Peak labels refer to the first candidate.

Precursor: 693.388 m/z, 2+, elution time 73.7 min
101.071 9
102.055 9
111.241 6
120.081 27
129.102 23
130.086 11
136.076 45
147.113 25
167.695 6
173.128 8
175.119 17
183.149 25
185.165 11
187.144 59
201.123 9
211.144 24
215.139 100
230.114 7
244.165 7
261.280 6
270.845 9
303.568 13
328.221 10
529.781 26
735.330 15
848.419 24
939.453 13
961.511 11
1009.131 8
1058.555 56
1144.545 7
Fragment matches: b2 215.139 | a2 187.144 | y9 1058.555 | y9++ 529.781 | internal IP-CO 183.149 | y1 147.113 | y7 848.419 | internal IP 211.144 | y1-H2O 129.102 | y6 735.330 | y8 961.511 | y1-NH3 130.086 | b3 328.221 | internal IS 201.123 | internal IS-CO 173.128 | y2 244.165
Suggested sequence: TIIPLISQ(deam)C(pam)TPK [fairly high, 95%]
Modifications: deamidation on Q8 and propionamide on C9 | Molecular formula: C62H108N14O19S | Share of listed intensity explained: 69% | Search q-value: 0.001 | Protein: Malate dehydrogenase, mitochondrial (MDH2, Q32LG3) | Organism: Bos taurus | Neutral mass: 1384.761 Da

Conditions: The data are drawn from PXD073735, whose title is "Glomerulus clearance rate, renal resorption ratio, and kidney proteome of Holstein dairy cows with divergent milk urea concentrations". Sample origin: Bos taurus. Conditions of this sample: strain: German Holstein; material: kidney cortex and medulla; medium: total mixed ration, 15% crude protein. Protein cleavage by trypsin. Acquisition was done on Q Exactive HF.